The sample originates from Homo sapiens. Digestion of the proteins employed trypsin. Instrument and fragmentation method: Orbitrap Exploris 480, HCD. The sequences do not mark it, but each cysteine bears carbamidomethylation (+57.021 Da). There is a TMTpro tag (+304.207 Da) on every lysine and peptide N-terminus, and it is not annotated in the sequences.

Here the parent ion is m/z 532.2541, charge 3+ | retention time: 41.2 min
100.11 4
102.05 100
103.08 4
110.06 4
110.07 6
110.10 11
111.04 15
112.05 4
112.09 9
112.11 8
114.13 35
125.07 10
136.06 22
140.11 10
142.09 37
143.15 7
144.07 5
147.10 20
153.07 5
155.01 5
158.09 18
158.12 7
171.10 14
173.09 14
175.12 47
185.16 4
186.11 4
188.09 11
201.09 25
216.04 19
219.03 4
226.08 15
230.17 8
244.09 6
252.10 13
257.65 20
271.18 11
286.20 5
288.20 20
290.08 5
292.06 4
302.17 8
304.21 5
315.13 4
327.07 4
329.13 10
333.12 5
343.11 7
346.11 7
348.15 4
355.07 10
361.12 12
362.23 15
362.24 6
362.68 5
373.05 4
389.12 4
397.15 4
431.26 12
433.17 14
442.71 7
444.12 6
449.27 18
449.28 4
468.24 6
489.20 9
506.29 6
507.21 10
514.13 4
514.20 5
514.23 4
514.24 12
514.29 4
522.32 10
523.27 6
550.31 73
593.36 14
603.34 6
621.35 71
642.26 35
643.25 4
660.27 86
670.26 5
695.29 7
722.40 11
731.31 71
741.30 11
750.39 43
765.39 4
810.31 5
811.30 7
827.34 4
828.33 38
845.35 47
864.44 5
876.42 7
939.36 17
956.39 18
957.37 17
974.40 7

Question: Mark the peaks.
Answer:
| m/z | ion |
|---|---|
| 175.12 | y_1 +R |
| 288.20 | y_2 +L |
| 660.27 | y_4 +EY[Phospho] |
| 731.31 | y_5 +A |
| 845.35 | y_6 +N |
| 974.40 | y_7 +E |
| 362.23 | b_1 +G |
| 449.27 | b_2 +S |
| 550.31 | b_3 +T |
| 621.35 | b_4 +A |
| 750.39 | b_5 +E |
| 864.44 | b_6 +N |
| 158.09 | y_1-NH3 |
| 271.18 | y_2-NH3 |
| 514.20 | y_3-NH3 |
| 642.26 | y_4-H2O |
| 643.25 | y_4-NH3 |
| 827.34 | y_6-H2O |
| 828.33 | y_6-NH3 |
| 956.39 | y_7-H2O |
| 957.37 | y_7-NH3 |
| 431.26 | b_2-H2O |
| 603.34 | b_4-H2O |
| 522.32 | a_3 |
| 593.36 | a_4 |
| 722.40 | a_5 |
| 173.09 | internal TA |
| 201.09 | internal AE |
| 226.08 | internal EN-H2O |
| 244.09 | internal EN |
| 315.13 | internal AEN |
| 444.12 | internal AEY[Phospho] |
| 102.05 | E immonium |
| 112.09 | R-NH3 immonium |
| 216.04 | Y(ph) immonium |

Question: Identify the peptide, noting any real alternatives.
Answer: GSTAENAEY[Phospho]LR, probability 0.99

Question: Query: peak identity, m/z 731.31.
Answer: The identity of the m/z 731.31 peak is y_5: the last 5 residues (AEYLR), charge 1+.

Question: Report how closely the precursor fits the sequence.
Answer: Theoretical m/z = 532.2526, thus error = +2.8 ppm.